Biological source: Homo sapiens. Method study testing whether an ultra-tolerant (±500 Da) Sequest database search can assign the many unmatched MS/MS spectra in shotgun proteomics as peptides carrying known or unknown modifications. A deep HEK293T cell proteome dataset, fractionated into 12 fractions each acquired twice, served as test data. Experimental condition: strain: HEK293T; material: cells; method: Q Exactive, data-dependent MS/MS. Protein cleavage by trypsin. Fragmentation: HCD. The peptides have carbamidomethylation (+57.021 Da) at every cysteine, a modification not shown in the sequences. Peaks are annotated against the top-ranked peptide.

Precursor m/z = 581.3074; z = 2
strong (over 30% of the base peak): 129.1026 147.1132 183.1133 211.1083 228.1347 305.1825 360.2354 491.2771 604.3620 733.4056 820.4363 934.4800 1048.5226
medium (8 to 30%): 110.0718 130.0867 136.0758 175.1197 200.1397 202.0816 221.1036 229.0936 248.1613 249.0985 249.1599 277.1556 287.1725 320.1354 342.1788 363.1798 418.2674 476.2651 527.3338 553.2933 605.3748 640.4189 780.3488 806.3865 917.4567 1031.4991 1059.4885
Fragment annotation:
m/z 147.1132: y1+ +K
m/z 360.2354: y3+ +GR
m/z 491.2771: y4+ +M
m/z 604.3620: y5+ +L
m/z 733.4056: y6+ +E
m/z 820.4363: y7+ +S
m/z 934.4800: y8+ +N
m/z 1048.5226: y9+ +N
m/z 228.1347: b2+ +LN
m/z 342.1788: b3+ +N
m/z 129.1026: y1-H2O+
m/z 130.0867: y1-NH3+
m/z 917.4567: y8-NH3+
m/z 1031.4991: y9-NH3+
m/z 211.1083: b2-NH3+
m/z 200.1397: a2+
m/z 202.0816: NS internal
m/z 229.0936: NN internal
Best match: LNNSELMGRK (0.99)
Mods: none; Precursor error: +2.6 ppm; Species: Homo sapiens; Precursor neutral mass: 1160.600 Da; Order taken from the database: G8-R9